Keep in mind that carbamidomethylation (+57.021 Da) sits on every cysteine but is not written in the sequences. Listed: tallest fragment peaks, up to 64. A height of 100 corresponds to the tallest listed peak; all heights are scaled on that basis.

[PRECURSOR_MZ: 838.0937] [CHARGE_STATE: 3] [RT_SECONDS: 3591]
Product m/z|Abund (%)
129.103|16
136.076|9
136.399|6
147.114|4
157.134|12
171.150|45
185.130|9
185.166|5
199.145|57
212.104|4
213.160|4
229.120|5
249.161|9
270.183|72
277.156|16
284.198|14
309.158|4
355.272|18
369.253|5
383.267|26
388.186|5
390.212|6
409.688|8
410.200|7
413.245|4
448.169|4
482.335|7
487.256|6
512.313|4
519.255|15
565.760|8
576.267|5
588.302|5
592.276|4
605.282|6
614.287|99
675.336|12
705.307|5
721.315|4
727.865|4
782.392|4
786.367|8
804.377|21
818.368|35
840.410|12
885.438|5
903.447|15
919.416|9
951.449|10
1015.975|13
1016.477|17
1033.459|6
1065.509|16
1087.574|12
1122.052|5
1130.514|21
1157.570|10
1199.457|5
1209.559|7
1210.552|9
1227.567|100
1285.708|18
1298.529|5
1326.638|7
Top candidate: VVAIVESTSGDKVPPNTPSDEQSR
Match probability: 99%
Mods: none
Formula: C105H174N30O41
Explained intensity: 78%
Cleavages seen: 15 of 23
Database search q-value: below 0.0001
Protein: Acetyl-CoA hydrolase (ACH1, P83773)
Precursor neutral mass: 2511.259 Da
Order taken from the database: S7-D11, S19-D20, Q22-R24
Peak identities: 390.212: y3 +QSR, 519.255: y4 +E, 721.315: y6 +SD, 818.368: y7 +P, 409.688: y7^2, 919.416: y8 +T, 1033.459: y9 +N, 1130.514: y10 +P, 565.760: y10^2, 1227.567: y11 +P, 614.287: y11^2, 1326.638: y12 +V, 727.865: y13^2 +K, 951.449: y18^2, 1015.975: y19^2 +E, 1065.509: y20^2 +V, 1122.052: y21^2 +I, 1157.570: y22^2 +A, 199.145: b2 +VV, 270.183: b3 +A, 383.267: b4 +I, 482.335: b5 +V, 1285.708: b13, 1209.559: y11-H2O, 605.282: y11-H2O^2, 171.150: a2, 355.272: a4, 157.134: int(AI-CO), 185.130: int(AI), 185.166: int(IV-CO), 212.104: int(PN), 213.160: int(IV), 229.120: int(VE), 284.198: int(VAI), 309.158: int(PPN), 388.186: int(SGDK), 413.245: int(AIVE), 1016.477: y19^2 isotope, 1210.552: y11-H2O isotope

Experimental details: This sample is of Candida albicans origin. Sample conditions: material: isolated mitochondria; extract: FASP trypsin digest. Digestion enzyme: trypsin. Instrument = LTQ Orbitrap Elite; fragmentation = HCD.